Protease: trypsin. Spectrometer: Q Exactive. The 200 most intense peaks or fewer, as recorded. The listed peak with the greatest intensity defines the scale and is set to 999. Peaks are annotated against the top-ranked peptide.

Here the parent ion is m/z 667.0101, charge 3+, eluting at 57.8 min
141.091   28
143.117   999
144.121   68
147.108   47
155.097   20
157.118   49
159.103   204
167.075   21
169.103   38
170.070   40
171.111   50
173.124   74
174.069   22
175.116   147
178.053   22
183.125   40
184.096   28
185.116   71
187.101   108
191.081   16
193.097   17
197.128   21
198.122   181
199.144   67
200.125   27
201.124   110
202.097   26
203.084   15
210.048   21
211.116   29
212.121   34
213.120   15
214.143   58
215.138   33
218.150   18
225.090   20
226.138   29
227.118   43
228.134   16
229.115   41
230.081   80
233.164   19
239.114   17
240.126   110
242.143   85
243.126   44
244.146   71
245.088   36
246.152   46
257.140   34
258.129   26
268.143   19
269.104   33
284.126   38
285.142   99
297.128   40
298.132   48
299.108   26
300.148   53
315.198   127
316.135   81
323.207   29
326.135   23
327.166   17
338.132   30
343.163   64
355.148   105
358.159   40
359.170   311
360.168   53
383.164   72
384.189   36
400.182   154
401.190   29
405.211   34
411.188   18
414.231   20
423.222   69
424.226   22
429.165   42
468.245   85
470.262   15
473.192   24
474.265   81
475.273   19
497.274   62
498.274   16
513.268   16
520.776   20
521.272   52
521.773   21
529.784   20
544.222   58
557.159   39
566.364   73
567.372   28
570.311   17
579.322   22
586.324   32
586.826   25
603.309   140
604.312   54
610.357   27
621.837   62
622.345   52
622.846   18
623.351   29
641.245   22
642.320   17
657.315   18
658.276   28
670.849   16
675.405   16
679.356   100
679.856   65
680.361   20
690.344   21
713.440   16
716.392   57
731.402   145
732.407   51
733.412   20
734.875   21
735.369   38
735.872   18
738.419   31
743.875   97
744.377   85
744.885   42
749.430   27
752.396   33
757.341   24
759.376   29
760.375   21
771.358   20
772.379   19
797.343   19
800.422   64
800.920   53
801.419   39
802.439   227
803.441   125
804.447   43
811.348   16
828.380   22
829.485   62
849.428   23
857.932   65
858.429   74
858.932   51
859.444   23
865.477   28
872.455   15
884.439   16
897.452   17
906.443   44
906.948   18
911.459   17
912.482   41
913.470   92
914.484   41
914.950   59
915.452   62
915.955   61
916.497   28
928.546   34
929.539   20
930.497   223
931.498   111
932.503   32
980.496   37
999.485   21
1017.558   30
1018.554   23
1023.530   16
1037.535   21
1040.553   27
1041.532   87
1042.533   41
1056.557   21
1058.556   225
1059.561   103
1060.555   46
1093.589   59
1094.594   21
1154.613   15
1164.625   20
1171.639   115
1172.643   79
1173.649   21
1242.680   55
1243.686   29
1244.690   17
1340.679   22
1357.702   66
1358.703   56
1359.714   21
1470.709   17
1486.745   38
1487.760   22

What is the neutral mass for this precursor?
1998.008 Da, found by subtracting 1.00728 from the m/z and multiplying the difference by 3.

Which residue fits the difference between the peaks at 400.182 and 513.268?
The separation is 113.086, consistent with leucine or isoleucine (L/I) at residue mass 113.084.

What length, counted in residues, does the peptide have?
Number of residues: 17.

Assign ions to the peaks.
- a(1), 143.12
- a(1)+i, 144.12
- b(1), 171.11
- y(1), 175.12
- int DL-CO, 201.12
- int DL, 229.12
- y(2), 246.15
- int DLE, 358.16
- b(3), 400.18
- y(4), 474.27
- y(4)+i, 475.27
- b(4), 513.27
- y(9)-H2O^2, 520.78
- y(9)-NH3^2, 521.27
- y(9)-NH3^2+i, 521.77
- y(9)^2, 529.78
- y(10)^2, 586.32
- y(10)^2+i, 586.83
- y(5), 603.31
- y(5)+i, 604.31
- y(11)^2, 621.84
- y(12)-NH3^2, 670.85
- y(12)^2, 679.36
- y(12)^2+i, 679.86
- y(12)^2+2i, 680.36
- b(12)-NH3^2, 690.34
- y(6), 731.40
- y(6)+i, 732.41
- y(6)+2i, 733.41
- y(13)-H2O^2, 734.88
- y(13)-NH3^2, 735.37
- y(13)-NH3^2+i, 735.87
- y(13)^2, 743.88
- y(13)^2+i, 744.38
- y(13)^2+2i, 744.89
- b(6), 757.34
- y(14)^2, 800.42
- y(14)^2+i, 800.92
- y(14)^2+2i, 801.42
- y(7), 802.44
- y(7)+i, 803.44
- y(7)+2i, 804.45
- b(7)-NH3, 811.35
- y(15)^2, 857.93
- y(15)^2+i, 858.43
- y(15)^2+2i, 858.93
- y(16)-NH3^2, 906.44
- y(16)-NH3^2+i, 906.95
- y(8)-H2O, 912.48
- y(8)-NH3, 913.47
- y(16)^2, 914.95
- y(16)^2+i, 915.45
- y(16)^2+2i, 915.96
- y(8), 930.50
- y(8)+i, 931.50
- y(8)+2i, 932.50
- y(9)-H2O, 1040.55
- y(9)-NH3, 1041.53
- y(9)-NH3+i, 1042.53
- y(9), 1058.56
- y(9)+i, 1059.56
- y(10)-NH3, 1154.61
- y(10), 1171.64
- y(10)+i, 1172.64
- y(10)+2i, 1173.65
- y(11), 1242.68
- y(11)+i, 1243.69
- y(11)+2i, 1244.69
- y(12)-NH3, 1340.68
- y(12), 1357.70
- y(12)+i, 1358.70
- y(12)+2i, 1359.71
- y(13), 1486.75
- y(13)+i, 1487.76

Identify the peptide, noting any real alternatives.
#1 (cam)-LNDLEDALQQAKEDLAR (0.85)
#2 other (0.15)

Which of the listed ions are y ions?
y1, y2, y4, y5, y6, y7, y8, y9, y10, y11, y12, y13, y14, y15 and y16.

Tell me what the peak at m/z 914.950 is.
That peak, m/z 914.950, is y(16)^2: the last 16 residues (NDLEDALQQAKEDLAR), charge 2+.

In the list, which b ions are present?
b1, b3, b4 and b6.

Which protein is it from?
Keratin, type II cytoskeletal 1 (KRT1, P04264, Homo sapiens), residues 444 to 460.